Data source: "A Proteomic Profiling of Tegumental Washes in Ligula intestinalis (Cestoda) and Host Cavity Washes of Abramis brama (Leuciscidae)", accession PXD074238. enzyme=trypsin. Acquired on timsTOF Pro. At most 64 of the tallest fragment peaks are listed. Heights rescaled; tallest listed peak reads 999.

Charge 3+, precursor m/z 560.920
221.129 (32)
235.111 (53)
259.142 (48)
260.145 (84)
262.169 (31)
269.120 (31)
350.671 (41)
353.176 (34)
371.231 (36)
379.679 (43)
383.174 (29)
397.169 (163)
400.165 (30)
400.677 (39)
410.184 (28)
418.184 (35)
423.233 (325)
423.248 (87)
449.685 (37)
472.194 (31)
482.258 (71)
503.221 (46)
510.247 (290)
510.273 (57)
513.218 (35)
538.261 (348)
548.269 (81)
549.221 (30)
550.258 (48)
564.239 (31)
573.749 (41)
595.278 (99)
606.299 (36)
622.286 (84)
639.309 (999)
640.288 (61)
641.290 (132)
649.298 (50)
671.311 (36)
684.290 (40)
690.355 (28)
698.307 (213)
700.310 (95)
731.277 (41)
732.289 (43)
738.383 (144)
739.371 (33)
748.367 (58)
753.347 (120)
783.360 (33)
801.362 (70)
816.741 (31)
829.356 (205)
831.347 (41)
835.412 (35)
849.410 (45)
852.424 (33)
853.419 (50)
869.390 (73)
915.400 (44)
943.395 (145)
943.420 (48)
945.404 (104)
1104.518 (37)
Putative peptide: VC[+57.0215]HLMGMNVTDFTR
Probability: 99%
Elemental formula: C70H113N21O21S3
Calculated mass: 1679.7582 Da
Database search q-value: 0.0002
Stretches of unproven order: V1-H3, F12-R14
Peak labels: {"639.309": "y5", "538.261": "y4", "423.233": "y3", "510.247": "b4", "698.307": "b6", "829.356": "b7", "397.169": "b3", "943.395": "b8", "738.383": "y6", "641.290": "b5", "622.286": "y5-17", "482.258": "a4", "801.362": "a7", "259.142": "y2-17", "915.400": "a8", "513.218": "b9-17^2", "852.424": "y7", "472.194": "b8^2"}